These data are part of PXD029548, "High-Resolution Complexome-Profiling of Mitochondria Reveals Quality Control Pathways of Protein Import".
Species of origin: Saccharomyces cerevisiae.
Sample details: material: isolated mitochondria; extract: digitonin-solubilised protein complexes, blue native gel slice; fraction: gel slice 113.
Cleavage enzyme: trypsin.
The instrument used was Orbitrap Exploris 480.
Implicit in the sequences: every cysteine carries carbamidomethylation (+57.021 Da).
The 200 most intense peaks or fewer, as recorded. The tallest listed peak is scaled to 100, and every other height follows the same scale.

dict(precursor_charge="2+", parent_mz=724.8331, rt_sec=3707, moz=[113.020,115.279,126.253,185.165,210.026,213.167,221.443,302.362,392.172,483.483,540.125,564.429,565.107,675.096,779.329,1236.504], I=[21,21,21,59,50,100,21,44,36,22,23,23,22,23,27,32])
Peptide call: VLVDDQSNWCGR
ID confidence: 0.90
Modifications: only the fixed ones | Elemental formula: C60H93N19O21S | Monoisotopic mass: 1447.6514 Da | Share of listed intensity explained: 28% | Bonds covered: 3 of 11 | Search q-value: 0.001 | Species: Saccharomyces cerevisiae
Peak annotations: [(185.165, "a2"), (392.172, "y3"), (779.329, "y6"), (1236.504, "y10")]